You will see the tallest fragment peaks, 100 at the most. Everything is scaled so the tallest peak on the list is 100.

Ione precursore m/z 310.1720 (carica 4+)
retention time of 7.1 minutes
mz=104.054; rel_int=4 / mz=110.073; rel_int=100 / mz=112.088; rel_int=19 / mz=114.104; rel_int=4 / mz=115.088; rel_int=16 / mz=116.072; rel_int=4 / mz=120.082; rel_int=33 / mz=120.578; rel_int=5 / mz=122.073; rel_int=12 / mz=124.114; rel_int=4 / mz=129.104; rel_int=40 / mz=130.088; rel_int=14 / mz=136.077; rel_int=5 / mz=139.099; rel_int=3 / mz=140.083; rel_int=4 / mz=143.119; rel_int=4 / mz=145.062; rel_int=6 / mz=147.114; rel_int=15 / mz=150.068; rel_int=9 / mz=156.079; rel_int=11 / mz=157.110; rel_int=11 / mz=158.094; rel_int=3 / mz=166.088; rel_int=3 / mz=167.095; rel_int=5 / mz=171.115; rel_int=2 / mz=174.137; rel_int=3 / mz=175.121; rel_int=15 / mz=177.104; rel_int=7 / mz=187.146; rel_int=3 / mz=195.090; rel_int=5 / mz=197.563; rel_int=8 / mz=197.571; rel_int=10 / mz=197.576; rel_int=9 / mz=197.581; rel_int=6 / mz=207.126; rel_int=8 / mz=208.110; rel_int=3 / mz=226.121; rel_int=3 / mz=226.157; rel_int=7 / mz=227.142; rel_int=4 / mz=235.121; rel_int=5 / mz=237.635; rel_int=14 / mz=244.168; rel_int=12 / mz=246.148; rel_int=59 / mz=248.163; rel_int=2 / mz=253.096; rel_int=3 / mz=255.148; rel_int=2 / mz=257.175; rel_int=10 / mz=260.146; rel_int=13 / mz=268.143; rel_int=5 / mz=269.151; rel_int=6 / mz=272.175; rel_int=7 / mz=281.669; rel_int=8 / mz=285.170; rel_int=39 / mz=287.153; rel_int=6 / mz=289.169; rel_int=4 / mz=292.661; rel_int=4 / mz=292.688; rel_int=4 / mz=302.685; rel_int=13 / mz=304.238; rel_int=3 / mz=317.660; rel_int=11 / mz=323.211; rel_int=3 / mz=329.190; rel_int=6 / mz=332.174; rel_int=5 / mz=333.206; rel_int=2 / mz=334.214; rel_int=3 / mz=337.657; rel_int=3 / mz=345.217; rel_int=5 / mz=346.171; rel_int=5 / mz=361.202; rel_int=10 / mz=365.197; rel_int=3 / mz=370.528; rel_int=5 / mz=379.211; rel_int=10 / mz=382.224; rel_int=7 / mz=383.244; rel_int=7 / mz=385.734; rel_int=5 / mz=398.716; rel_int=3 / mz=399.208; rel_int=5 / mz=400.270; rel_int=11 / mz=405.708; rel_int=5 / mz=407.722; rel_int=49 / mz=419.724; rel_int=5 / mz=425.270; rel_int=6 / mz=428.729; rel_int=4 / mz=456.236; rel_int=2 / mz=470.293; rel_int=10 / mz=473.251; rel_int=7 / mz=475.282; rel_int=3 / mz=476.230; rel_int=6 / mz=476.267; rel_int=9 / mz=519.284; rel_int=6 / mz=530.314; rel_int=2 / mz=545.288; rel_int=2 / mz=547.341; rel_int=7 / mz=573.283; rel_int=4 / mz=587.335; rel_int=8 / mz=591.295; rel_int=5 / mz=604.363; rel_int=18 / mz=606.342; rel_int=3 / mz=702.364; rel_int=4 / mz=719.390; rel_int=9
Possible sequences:
- RQPHN(deam)GFRPK | 99%
Chemical formula: C54H84N20O14
Calculated mass: 1236.6476 Da
Precursor mass error: +9.1 ppm
Explained intensity: 51%
Organism: Homo sapiens
Measured neutral mass: 1236.659 Da
Stretches of unproven order: R1-Q2
Interpreted peaks: 110.073 (imm. H), 129.104 (y1-H2O+), 285.170 (b2+), 120.082 (imm. F), 112.088 (imm. R-NH3), 604.363 (y5+), 147.114 (y1+), 130.088 (y1-NH3+), 302.685 (y5++), 260.146 (b4++), 244.168 (y2+), 317.660 (b5++), 400.270 (y3+), 361.202 (internal GFR), 257.175 (a2+), 719.390 (y6+), 207.126 (internal PH-CO), 587.335 (y5-NH3+), 382.224 (b3+), 383.244 (y3-NH3+), 547.341 (y4+), 226.157 (y2-H2O+), 476.230 (internal N(deam)GFR), 519.284 (b4+), 268.143 (b2-NH3+), 332.174 (b8+++), 346.171 (b6++), 235.121 (internal PH), 702.364 (y6-NH3+), 227.142 (y2-NH3+), 428.729 (y7++), 226.121 (internal QP), 365.197 (b3-NH3+), 253.096 (internal HN(deam)), 337.657 (b6-NH3++), 530.314 (y4-NH3+)

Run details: Species: Homo sapiens. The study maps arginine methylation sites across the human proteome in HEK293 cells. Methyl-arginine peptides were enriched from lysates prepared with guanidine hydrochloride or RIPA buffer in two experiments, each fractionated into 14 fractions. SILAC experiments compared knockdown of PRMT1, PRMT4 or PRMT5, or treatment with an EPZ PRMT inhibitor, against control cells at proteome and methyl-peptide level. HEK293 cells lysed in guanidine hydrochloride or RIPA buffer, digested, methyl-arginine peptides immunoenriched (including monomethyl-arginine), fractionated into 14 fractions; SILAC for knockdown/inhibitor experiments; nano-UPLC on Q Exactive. Sample conditions: strain: HEK293; material: cells; fraction: 03. Digest: trypsin. Fragmentation type: HCD.